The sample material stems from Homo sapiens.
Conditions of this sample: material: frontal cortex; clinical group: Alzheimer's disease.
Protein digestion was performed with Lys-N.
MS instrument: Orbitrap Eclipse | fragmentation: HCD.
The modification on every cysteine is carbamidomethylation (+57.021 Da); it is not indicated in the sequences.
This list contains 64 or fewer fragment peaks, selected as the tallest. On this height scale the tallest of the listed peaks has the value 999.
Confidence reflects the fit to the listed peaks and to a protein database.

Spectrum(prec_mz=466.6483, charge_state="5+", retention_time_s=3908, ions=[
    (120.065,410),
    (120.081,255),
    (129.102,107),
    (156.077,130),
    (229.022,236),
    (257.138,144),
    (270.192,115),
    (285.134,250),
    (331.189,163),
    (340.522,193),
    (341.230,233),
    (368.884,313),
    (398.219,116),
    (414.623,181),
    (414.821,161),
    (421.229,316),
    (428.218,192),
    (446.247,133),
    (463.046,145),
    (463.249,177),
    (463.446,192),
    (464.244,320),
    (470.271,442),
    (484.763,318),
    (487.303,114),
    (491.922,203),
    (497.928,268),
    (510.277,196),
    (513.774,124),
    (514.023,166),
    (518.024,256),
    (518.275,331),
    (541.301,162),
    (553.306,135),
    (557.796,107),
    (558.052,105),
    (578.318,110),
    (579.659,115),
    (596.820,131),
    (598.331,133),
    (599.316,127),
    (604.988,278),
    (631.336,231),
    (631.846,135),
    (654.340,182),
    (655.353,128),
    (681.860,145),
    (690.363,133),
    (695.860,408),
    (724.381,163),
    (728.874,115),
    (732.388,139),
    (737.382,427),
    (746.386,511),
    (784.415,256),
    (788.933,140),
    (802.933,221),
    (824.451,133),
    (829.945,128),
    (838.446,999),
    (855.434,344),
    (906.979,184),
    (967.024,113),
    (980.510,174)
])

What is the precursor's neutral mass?
First m/z − 1.00728, then × 5: 2328.205 Da.

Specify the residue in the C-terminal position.
Threonine [T].

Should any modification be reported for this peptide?
The answer is no.

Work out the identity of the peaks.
[(120.07, "y1 +T"), (654.34, "y5"), (838.45, "y7 +LA"), (270.19, "b2 +RL"), (341.23, "b3 +A"), (470.27, "b4 +E"), (598.33, "b5 +Q"), (446.25, "b7^2 +HR"), (510.28, "b8^2 +Q"), (340.52, "b8^3"), (631.34, "b10^2 +IE"), (421.23, "b10^3"), (695.86, "b11^2 +E"), (464.24, "b11^3"), (746.39, "b12^2 +T"), (497.93, "b12^3"), (802.93, "b13^2 +L"), (906.98, "b15^2 +AH"), (604.99, "b15^3"), (980.51, "b16^2 +F"), (737.38, "b18^3 +HL"), (829.95, "b14-17^2"), (463.05, "prec-18^5"), (463.25, "prec-17^5"), (257.14, "int HF-28"), (285.13, "int HF"), (398.22, "int FHL"), (120.08, "immonium F"), (463.45, "prec-17^5 M+1")]

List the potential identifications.
RLAEQHRQIEETLAHFHLT (near certain, 99%)

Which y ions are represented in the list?
y1, y5 and y7.